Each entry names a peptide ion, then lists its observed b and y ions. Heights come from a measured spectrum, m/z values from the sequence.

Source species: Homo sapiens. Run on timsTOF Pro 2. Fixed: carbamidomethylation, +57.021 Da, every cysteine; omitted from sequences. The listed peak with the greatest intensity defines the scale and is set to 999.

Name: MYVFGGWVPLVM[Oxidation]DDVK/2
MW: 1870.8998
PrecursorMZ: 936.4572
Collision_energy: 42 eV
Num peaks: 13
361.208 999 y3
394.180 691 b3
541.248 594 b4
598.269 719 b5
623.271 571 y5
655.291 314 b6
835.423 497 y7
932.476 634 y8
940.439 388 b8
1031.544 559 y9
1037.491 428 b9
1274.645 57 y11
1331.666 679 y12

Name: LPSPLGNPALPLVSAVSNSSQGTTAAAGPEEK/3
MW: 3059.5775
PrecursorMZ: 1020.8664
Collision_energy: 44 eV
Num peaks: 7
502.251 823 y4
559.272 999 y5
630.309 455 y6
701.346 500 y7
960.551 441 b10
1031.500 411 y11
1170.688 272 b12

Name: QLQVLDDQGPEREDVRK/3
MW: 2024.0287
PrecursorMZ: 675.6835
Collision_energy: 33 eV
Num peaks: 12
242.150 375 b2
370.208 422 b3
402.282 715 y3
543.289 79 y9++
607.318 472 y10++
664.831 478 y11++
722.345 679 y12++
778.887 416 y13++
812.384 76 b14++
828.421 712 y14++
892.450 999 y15++
948.992 322 y16++